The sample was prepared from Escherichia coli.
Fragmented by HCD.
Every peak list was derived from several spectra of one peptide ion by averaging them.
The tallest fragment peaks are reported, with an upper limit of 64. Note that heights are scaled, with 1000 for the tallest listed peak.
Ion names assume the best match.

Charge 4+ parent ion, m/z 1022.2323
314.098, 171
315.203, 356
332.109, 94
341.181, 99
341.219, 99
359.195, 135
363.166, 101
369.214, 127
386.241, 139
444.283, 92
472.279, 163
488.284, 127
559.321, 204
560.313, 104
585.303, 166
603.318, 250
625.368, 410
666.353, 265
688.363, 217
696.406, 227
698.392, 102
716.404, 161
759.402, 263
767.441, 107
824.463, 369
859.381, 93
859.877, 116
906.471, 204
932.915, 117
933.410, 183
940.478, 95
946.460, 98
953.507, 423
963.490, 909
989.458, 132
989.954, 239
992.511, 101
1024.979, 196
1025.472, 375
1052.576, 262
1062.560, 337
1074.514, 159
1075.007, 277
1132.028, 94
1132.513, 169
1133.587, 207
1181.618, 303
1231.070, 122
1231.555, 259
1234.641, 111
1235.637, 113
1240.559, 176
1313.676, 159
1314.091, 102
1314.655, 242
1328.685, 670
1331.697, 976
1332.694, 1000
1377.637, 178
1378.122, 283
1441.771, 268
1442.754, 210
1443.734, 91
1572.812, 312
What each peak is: [(488.28, "y4"), (559.32, "y5"), (688.36, "y6"), (759.40, "y7"), (906.47, "y8"), (963.49, "y9"), (1062.56, "y10"), (1133.59, "y11"), (1234.64, "y12"), (1331.70, "y13"), (666.35, "y13^2"), (940.48, "b9"), (1314.66, "b12"), (859.88, "b15^2"), (933.41, "b16^2"), (989.95, "b17^2"), (1025.47, "b18^2"), (1075.01, "b19^2"), (1132.51, "b20^2"), (1240.56, "b22^2"), (1314.09, "b23^2"), (1378.12, "b24^2"), (946.46, "y9-NH3"), (1313.68, "y13-H2O"), (1441.77, "y14-H2O"), (1442.75, "y14-NH3"), (1377.64, "y25-H2O^2"), (1231.56, "b22-H2O^2"), (314.10, "int DES-H2O"), (332.11, "int DES"), (363.17, "int SFQ"), (369.21, "int PTAV"), (1235.64, "y12+i"), (1332.69, "y13+i"), (1443.73, "y14-NH3+i")]
Proposed sequence: AADN(deam)KKPVN(deam)SWTC(cam)EDFLAVDESFQPTAVGFAEALNNK (99%)
Formula: C180H269N45O62S | Monoisotopic mass: 4084.9000 Da | Matched intensity: 60% | Backbone bonds with an ion: 20 of 36 | Source protein: Acid stress chaperone HdeA (hdeA, P0AES9) | Species: Escherichia coli